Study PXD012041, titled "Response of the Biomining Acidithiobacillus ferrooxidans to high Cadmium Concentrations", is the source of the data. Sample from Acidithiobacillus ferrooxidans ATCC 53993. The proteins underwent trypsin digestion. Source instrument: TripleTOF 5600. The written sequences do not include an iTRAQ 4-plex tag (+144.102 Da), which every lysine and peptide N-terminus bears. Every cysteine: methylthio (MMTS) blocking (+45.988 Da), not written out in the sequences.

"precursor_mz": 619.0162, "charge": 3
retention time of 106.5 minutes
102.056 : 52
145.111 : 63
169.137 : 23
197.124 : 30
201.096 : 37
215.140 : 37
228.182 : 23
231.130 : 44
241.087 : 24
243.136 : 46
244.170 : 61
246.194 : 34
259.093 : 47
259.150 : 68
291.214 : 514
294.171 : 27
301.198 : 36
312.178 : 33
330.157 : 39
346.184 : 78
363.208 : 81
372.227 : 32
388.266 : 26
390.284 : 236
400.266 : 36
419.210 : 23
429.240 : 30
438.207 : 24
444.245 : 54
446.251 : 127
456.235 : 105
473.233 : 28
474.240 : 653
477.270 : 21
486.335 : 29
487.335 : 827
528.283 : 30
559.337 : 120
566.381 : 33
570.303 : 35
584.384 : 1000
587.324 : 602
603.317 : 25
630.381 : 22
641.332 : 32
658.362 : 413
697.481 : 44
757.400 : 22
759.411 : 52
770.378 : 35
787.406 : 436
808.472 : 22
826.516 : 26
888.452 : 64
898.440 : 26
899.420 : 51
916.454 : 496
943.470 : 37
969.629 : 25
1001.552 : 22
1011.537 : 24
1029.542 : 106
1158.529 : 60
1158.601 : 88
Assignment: NSQIAEELELPPVK
Confidence in the match: high, 99%
Modified residues: only the fixed ones
Calculated monoisotopic mass: 1854.0342 Da
Error: -4.0 ppm
Explained intensity: 83%
Neutral mass: 1854.027 Da
Residues the ladder does not order: none
Peak identities:
102.056 : 52 [immonium E]
145.111 : 63 [whole tag]
169.137 : 23 [none]
197.124 : 30 [none]
201.096 : 37 [none]
215.140 : 37 [none]
228.182 : 23 [none]
231.130 : 44 [none]
241.087 : 24 [none]
243.136 : 46 [none]
244.170 : 61 [y3(2+)]
246.194 : 34 [none]
259.093 : 47 [EE internal]
259.150 : 68 [b1]
291.214 : 514 [y1]
294.171 : 27 [none]
301.198 : 36 [none]
312.178 : 33 [none]
330.157 : 39 [none]
346.184 : 78 [b2]
363.208 : 81 [none]
372.227 : 32 [none]
388.266 : 26 [none]
390.284 : 236 [y2]
400.266 : 36 [none]
419.210 : 23 [none]
429.240 : 30 [none]
438.207 : 24 [none]
444.245 : 54 [none]
446.251 : 127 [a3]
456.235 : 105 [b3-18]
473.233 : 28 [none]
474.240 : 653 [b3]
477.270 : 21 [none]
486.335 : 29 [none]
487.335 : 827 [y3]
528.283 : 30 [none]
559.337 : 120 [none]
566.381 : 33 [y4-18]
570.303 : 35 [b4-17]
584.384 : 1000 [y4]
587.324 : 602 [b4]
603.317 : 25 [none]
630.381 : 22 [none]
641.332 : 32 [b5-17]
658.362 : 413 [b5]
697.481 : 44 [y5]
757.400 : 22 [none]
759.411 : 52 [a6]
770.378 : 35 [b6-17]
787.406 : 436 [b6]
808.472 : 22 [none]
826.516 : 26 [y6]
888.452 : 64 [a7]
898.440 : 26 [b7-18]
899.420 : 51 [b7-17]
916.454 : 496 [b7]
943.470 : 37 [none]
969.629 : 25 [none]
1001.552 : 22 [none]
1011.537 : 24 [b8-18]
1029.542 : 106 [b8]
1158.529 : 60 [none]
1158.601 : 88 [none]